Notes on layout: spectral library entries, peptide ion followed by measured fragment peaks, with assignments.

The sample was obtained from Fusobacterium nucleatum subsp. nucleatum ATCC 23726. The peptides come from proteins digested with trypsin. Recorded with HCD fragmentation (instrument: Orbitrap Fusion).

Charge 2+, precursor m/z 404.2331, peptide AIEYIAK
{87.055, 11}; {87.100, 21}; {91.054, 27}; {101.071, 26}; {102.055, 18} immonium E; {104.053, 11}; {110.071, 59}; {112.087, 15}; {115.087, 10}; {116.071, 16}
{119.049, 70}; {120.081, 15}; {129.102, 125} y1-H2O; {130.086, 64} y1-NH3; {132.077, 21}; {136.076, 1000} immonium Y; {146.060, 14}; {147.044, 54}; {147.113, 149} y1; {156.113, 29}
{157.134, 584} a2; {158.093, 42}; {173.456, 26}; {175.119, 265}; {185.129, 82} b2; {188.071, 17}; {191.082, 27}; {195.088, 17}; {196.145, 18}; {197.129, 19}
{199.181, 24}; {200.140, 49} y2-H2O; {201.124, 29} y2-NH3; {205.098, 10}; {209.056, 16}; {214.155, 28}; {215.139, 25} internal IE-CO; {218.150, 283} y2; {223.156, 32}; {224.140, 20}
{226.083, 42}; {227.176, 12}; {233.093, 136}; {242.150, 20}; {243.109, 81}; {243.134, 52} internal IE; {247.108, 58}; {249.160, 57} internal YI-CO; {250.119, 12}; {251.151, 21}
{256.171, 11}; {261.088, 40}; {265.119, 259} internal EY-CO; {271.177, 69}; {275.103, 56} internal EY-H2O; {275.653, 14}; {277.119, 11}; {277.155, 38} internal YI; {278.114, 32}; {288.204, 151}
{293.114, 250} internal EY; {294.146, 28}; {298.188, 12}; {304.680, 15}; {310.177, 17}; {311.172, 17}; {314.172, 13} b3; {322.140, 25}; {331.235, 72} y3; {339.167, 25}
{348.193, 12} internal YIA; {356.194, 40}; {360.192, 20}; {384.261, 20}; {388.188, 38} internal IEY-H2O; {389.147, 10}; {401.288, 84}; {406.198, 59} internal IEY; {494.300, 45} y4; {511.336, 31}
{512.321, 58}; {529.347, 116}; {605.331, 23} y5-H2O; {609.337, 47}; {623.341, 56} y5; {626.363, 83}; {637.334, 10}; {643.390, 158}
Estimated probability: 99%

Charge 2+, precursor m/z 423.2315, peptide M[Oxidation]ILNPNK
{101.071, 27}; {101.107, 40} immonium K; {102.055, 25}; {110.071, 132}; {115.087, 24}; {120.081, 161}; {124.112, 33}; {129.102, 1000} y1-H2O; {130.032, 31}; {130.086, 277} y1-NH3
{136.076, 70}; {141.102, 84}; {143.118, 68}; {147.113, 436} y1; {148.043, 22}; {149.167, 25}; {149.172, 50}; {149.178, 28}; {149.183, 21}; {152.107, 43}
{155.118, 40}; {167.082, 30}; {169.134, 271}; {173.129, 82}; {173.450, 45}; {175.119, 75}; {183.113, 56}; {184.108, 37}; {185.165, 90}; {186.124, 26}
{187.144, 150}; {193.097, 26}; {195.077, 25}; {197.129, 42} b2-CH4SO; {197.165, 125}; {199.181, 27}; {200.140, 125}; {201.124, 81}; {209.092, 37}; {211.108, 21}
{212.103, 163}; {213.087, 28}; {213.160, 58}; {214.192, 25}; {215.140, 31}; {219.603, 42}; {224.176, 29}; {225.160, 36}; {226.119, 53}; {228.135, 69}
{229.119, 57}; {230.114, 30}; {233.132, 334} a2; {237.160, 50}; {242.187, 71}; {244.129, 42} y2-NH3; {244.166, 24}; {245.077, 37}; {249.124, 28}; {258.145, 59}
{260.197, 227}; {261.127, 66} b2; {261.156, 104} y2; {275.209, 27}; {276.156, 46}; {282.219, 50}; {309.120, 23}; {310.213, 68} b3-CH4SO; {323.172, 68}; {334.177, 35}
{340.198, 28} y3-H2O; {341.183, 103} y3-NH3; {344.146, 165}; {351.203, 90}; {358.209, 437} y3; {374.211, 36} b3; {375.225, 54}; {391.233, 26} parent-CH4SO 2+; {404.251, 24}; {429.236, 24}
{454.241, 21} y4-H2O; {455.225, 40} y4-NH3; {457.231, 52}; {472.252, 78} y4; {482.237, 23}; {486.258, 23}; {501.315, 40}; {504.268, 51}; {514.262, 20}; {517.274, 43}
{517.335, 28}; {563.283, 27}; {568.303, 22}; {585.333, 87} y5; {595.321, 69}; {603.336, 95}; {616.403, 43}; {629.410, 60}; {708.404, 92}; {716.418, 45}
Estimated probability: 99%

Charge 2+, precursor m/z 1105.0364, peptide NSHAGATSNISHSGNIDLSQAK
{173.447, 120}; {173.456, 428}; {200.140, 71} y2-H2O; {209.103, 336} internal HA; {216.098, 118} internal SQ; {218.150, 222} y2; {225.099, 108} internal SH; {246.157, 110}; {287.134, 67} internal SQA; {291.120, 289}
{303.120, 390}; {321.131, 471} b3-H2O; {322.115, 145} b3-NH3; {324.131, 137}; {328.198, 131} y3-H2O; {329.183, 244} y3-NH3; {339.142, 1000} b3; {346.209, 195} y3; {382.184, 198} a4; {392.168, 76} b4-H2O
{393.151, 126} b4-NH3; {398.205, 91}; {410.179, 620} b4; {420.200, 75}; {433.241, 616} y4; {450.174, 68} b5-NH3; {467.200, 290} b5; {510.242, 129} a6; {520.226, 93} b6-H2O; {521.209, 75} b6-NH3
{538.238, 377} b6; {546.326, 560} y5; {621.274, 151} b7-H2O; {639.285, 236} b7; {661.353, 420} y6; {709.309, 67} b15-H2O 2+; {711.307, 108}; {718.821, 103}; {731.836, 74}; {732.341, 106}
{752.364, 107}; {774.865, 81} b16 2+; {775.365, 86} b16 2+ M+1; {822.353, 114} b9-H2O; {823.865, 123} b17-NH3 2+; {824.379, 154}; {832.377, 280} b17 2+; {832.878, 380} b17 2+ M+1; {839.400, 118}; {840.360, 204} b9
{888.920, 89} b18 2+; {900.445, 83} y18 2+; {923.425, 95} b19-H2O 2+; {925.444, 74} a10; {936.423, 68} b10-NH3; {945.502, 230} y9; {953.446, 286} b10; {966.533, 89}; {978.462, 70}; {987.466, 79} b20-H2O 2+
{987.961, 114} b20-H2O 2+ M+1; {996.470, 85} b20 2+; {1004.492, 195} y20 2+; {1022.470, 83} b11-H2O; {1023.471, 115} b21-NH3 2+; {1026.467, 79}; {1032.530, 368} y10; {1040.483, 97} b11; {1088.020, 109}; {1096.526, 250} parent-NH3 2+
{1134.557, 70}; {1151.589, 92} y11-H2O; {1160.518, 78} b12-NH3; {1169.587, 266} y11; {1177.529, 102} b12; {1197.543, 79}; {1254.571, 105}; {1255.580, 108}; {1256.623, 318} y12; {1325.607, 95}
{1369.705, 95} y13; {1435.620, 94} b15; {1436.650, 166}; {1507.721, 86}; {1548.711, 73} b16; {1549.713, 77} b16 M+1; {1570.777, 91} y15; {1571.788, 118} y15 M+1; {1637.774, 81}; {1646.729, 79} b17-NH3
{1653.808, 104} y16-H2O; {1654.790, 85} y16-NH3; {1663.746, 150} b17; {1664.749, 170} b17 M+1; {1671.830, 143} y16; {1742.869, 76} y17; {1782.885, 76}; {1799.880, 190} y18; {1870.928, 95} y19; {1871.907, 78}
Estimated probability: 99%

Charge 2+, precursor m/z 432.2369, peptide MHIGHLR
{101.071, 56}; {102.055, 34}; {104.053, 157} immonium M; {110.071, 578} immonium H; {112.087, 38} immonium R-NH3; {115.087, 47}; {116.071, 54}; {120.081, 102}; {127.087, 69}; {129.102, 778}
{130.087, 237}; {136.076, 757}; {138.066, 58}; {147.113, 312}; {148.087, 77}; {155.082, 37}; {157.061, 45}; {157.134, 100}; {158.093, 102} y1-NH3; {166.061, 329}
{167.045, 32}; {167.093, 67}; {169.134, 134}; {173.455, 58}; {175.090, 34}; {175.119, 610} y1; {178.134, 42}; {183.077, 48}; {183.113, 36}; {185.129, 92}
{187.108, 39}; {191.082, 48}; {193.109, 62}; {195.088, 193}; {197.129, 266}; {199.181, 426}; {200.103, 131}; {200.140, 60}; {202.083, 61}; {204.135, 48}
{212.103, 111}; {218.150, 103}; {219.080, 37}; {221.104, 96}; {223.156, 307}; {227.176, 76}; {229.130, 34}; {230.151, 60}; {233.093, 299}; {237.124, 40}
{240.135, 35}; {241.112, 214} a2; {242.187, 141}; {248.161, 139}; {250.119, 37}; {251.151, 171}; {252.081, 312}; {257.162, 45}; {258.146, 41}; {260.198, 62}
{261.088, 75}; {269.107, 928} b2; {270.146, 41}; {271.141, 129}; {271.177, 86} y2-NH3; {275.208, 107}; {278.114, 75}; {288.204, 207} y2; {290.162, 42}; {294.182, 47}
{301.188, 94}; {308.173, 325} internal HIG; {310.213, 75}; {311.172, 42}; {325.188, 35}; {354.178, 37}; {365.186, 73}; {366.718, 195} y6 2+; {372.225, 129}; {382.192, 91} b3
{388.293, 106}; {393.262, 40}; {408.236, 91} y3-NH3; {415.231, 34}; {420.204, 68}; {421.257, 55} internal IGHL; {425.263, 60} y3; {436.224, 79}; {465.258, 123} y4-NH3; {471.294, 51}
{482.284, 892} y4; {487.362, 45}; {549.247, 71}; {571.321, 277}; {578.343, 103} y5-NH3; {584.414, 137}; {595.369, 1000} y5; {635.319, 95}; {662.334, 50}; {732.428, 151} y6
Estimated probability: 99%

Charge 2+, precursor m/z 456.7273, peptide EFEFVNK
{101.108, 10} immonium K; {102.055, 312} a1; {104.053, 24}; {120.081, 1000} immonium F; {129.066, 11}; {129.102, 390} y1-H2O; {130.050, 14}; {130.065, 20}; {130.086, 95} y1-NH3; {136.076, 47}
{147.113, 166} y1; {155.118, 27}; {169.097, 13}; {173.452, 48}; {175.119, 58}; {183.113, 12}; {184.108, 20}; {186.092, 123}; {193.097, 13}; {197.129, 46}
{198.124, 24}; {201.124, 64}; {203.120, 22}; {204.102, 34}; {208.108, 12}; {209.092, 103}; {214.119, 56} internal VN; {215.103, 11}; {215.139, 95}; {219.150, 116} internal FV-CO
{226.119, 210}; {227.103, 16}; {229.119, 33}; {231.113, 942}; {234.145, 15}; {243.146, 57} y2-H2O; {244.130, 207} y2-NH3; {247.145, 63} internal FV; {249.124, 378} a2; {251.103, 14}
{259.108, 180} b2-H2O; {261.156, 602} y2; {265.119, 11}; {269.125, 19}; {272.125, 22}; {275.209, 12}; {277.119, 175} b2; {287.136, 15}; {304.163, 19}; {325.188, 24}
{330.182, 14}; {343.198, 26} y3-NH3; {358.177, 25} internal EFV-H2O; {360.156, 24}; {360.225, 177} y3; {361.187, 23} internal FVN; {376.187, 16} internal EFV; {388.151, 65} b3-H2O; {388.293, 10}; {408.141, 23}
{424.188, 17} internal FEF; {427.199, 11}; {467.225, 23}; {489.213, 23}; {507.222, 11}; {507.293, 165} y4; {524.247, 123}; {601.297, 10}; {618.325, 66} y5-H2O; {636.336, 68} y5
{671.315, 88}
Estimated probability: 99%